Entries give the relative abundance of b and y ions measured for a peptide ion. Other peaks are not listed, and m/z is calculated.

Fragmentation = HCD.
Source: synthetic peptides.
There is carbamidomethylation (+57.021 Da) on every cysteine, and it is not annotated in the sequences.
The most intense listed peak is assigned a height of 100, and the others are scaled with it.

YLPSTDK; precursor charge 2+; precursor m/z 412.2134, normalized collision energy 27
547.272 = 100 <y5>; 274.140 = 33 <y5 2+>; 277.155 = 14 <b2>; 450.219 = 8 <y4>; 363.187 = 6 <y3>;
262.140 = 3 <y2>; 660.356 = 3 <y6>; 147.113 = 2 <y1>

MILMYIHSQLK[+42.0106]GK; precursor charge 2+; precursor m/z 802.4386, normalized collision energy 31
245.132 = 100 <b2>; 839.473 = 79 <y7>; 358.216 = 71 <b3>; 1115.621 = 57 <y9>; 702.414 = 56 <y6>;
952.557 = 52 <y8>; 1246.661 = 46 <y10>; 680.376 = 34 <y11 2+>; 1359.745 = 33 <y11>; 204.134 = 27 <y2>;
374.240 = 26 <y3>; 623.834 = 25 <y10 2+>; 487.324 = 19 <y4>; 558.314 = 19 <y9 2+>; 420.240 = 16 <y7 2+>;
489.256 = 14 <b4>; 652.320 = 13 <b5>; 615.382 = 7 <y5>; 476.782 = 6 <y8 2+>; 1117.553 = 6 <b9>;
1230.637 = 6 <b10>; 147.113 = 5 <y1>; 736.918 = 5 <y12 2+>

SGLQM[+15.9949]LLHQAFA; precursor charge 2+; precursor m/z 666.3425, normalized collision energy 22
548.284 = 100 <b10 2+>; 621.819 = 84 <b11 2+>; 237.123 = 71 <y2>; 1095.562 = 47 <b10>; 573.278 = 24 <y5>;
622.826 = 22 <y11 2+>; 686.362 = 11 <y6>; 759.407 = 10 <b7>; 896.466 = 10 <b8>; 946.482 = 10 <y8>;
512.766 = 9 <b9 2+>; 646.323 = 8 <b6>; 799.446 = 8 <y7>; 436.219 = 7 <y4>; 533.239 = 6 <b5>;
308.160 = 5 <y3>; 1024.524 = 5 <b9>; 386.203 = 4 <b4>

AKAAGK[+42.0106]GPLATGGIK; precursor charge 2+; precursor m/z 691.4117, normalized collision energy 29
813.483 = 100 <y9>; 1182.684 = 94 <y13>; 1040.610 = 77 <y11>; 1111.647 = 65 <y12>; 200.139 = 48 <b2>;
756.461 = 38 <y8>; 569.341 = 33 <b6>; 655.893 = 33 <y14 2+>; 271.176 = 27 <b3>; 983.588 = 23 <y10>;
475.287 = 21 <y5>; 546.325 = 21 <y6>; 342.214 = 19 <b4>; 147.113 = 17 <y1>; 374.240 = 17 <y4>;
591.846 = 14 <y13 2+>; 626.362 = 13 <b7>; 1122.627 = 13 <b13>; 1235.711 = 13 <b14>; 907.536 = 10 <b10>;
399.235 = 9 <b5>; 1008.584 = 8 <b11>; 836.499 = 7 <b9>; 260.197 = 6 <y2>; 317.218 = 6 <y3>;
492.298 = 5 <y10 2+>; 556.327 = 5 <y12 2+>; 561.817 = 5 <b13 2+>; 520.809 = 4 <y11 2+>; 1065.605 = 3 <b12>

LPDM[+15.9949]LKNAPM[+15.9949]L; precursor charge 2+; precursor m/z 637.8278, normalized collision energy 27
581.286 = 100 <y10 2+>; 376.190 = 49 <y3>; 899.466 = 31 <b8>; 572.280 = 27 <b10 2+>; 1064.511 = 13 <y9>;
689.365 = 9 <y6>; 211.144 = 6 <b2>; 279.137 = 6 <y2>; 447.227 = 6 <y4>; 473.206 = 6 <b4>;
498.763 = 6 <b9 2+>; 802.449 = 6 <y7>; 586.291 = 5 <b5>; 949.485 = 5 <y8>; 1161.564 = 5 <y10>;
132.102 = 4 <y1>; 326.171 = 4 <b3>; 714.385 = 3 <b6>; 828.428 = 3 <b7>; 532.759 = 2 <y9 2+>;
561.270 = 2 <y5>; 1143.554 = 2 <b10>; 996.518 = 1 <b9>

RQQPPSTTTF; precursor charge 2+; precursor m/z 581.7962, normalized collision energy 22
413.226 = 100 <b3>; 267.134 = 80 <y2>; 896.458 = 74 <b8>; 750.367 = 72 <y7>; 499.257 = 57 <b9 2+>;
795.411 = 35 <b7>; 997.506 = 30 <b9>; 166.086 = 28 <y1>; 694.363 = 20 <b6>; 448.733 = 15 <b8 2+>;
368.182 = 13 <y3>; 510.278 = 11 <b4>; 285.167 = 7 <b2>; 469.229 = 7 <y4>; 653.314 = 7 <y6>;
398.209 = 2 <b7 2+>

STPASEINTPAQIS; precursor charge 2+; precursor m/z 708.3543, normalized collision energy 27
515.282 = 100 <y5>; 219.134 = 78 <y2>; 901.426 = 57 <b9>; 1197.575 = 55 <b12>; 616.330 = 30 <y6>;
189.087 = 24 <b2>; 357.177 = 23 <b4>; 1069.516 = 21 <b11>; 573.251 = 19 <b6>; 686.336 = 17 <b7>;
843.457 = 15 <y8>; 730.373 = 13 <y7>; 800.378 = 12 <b8>; 106.050 = 11 <y1>; 347.193 = 11 <y3>;
444.209 = 8 <b5>; 286.140 = 5 <b3>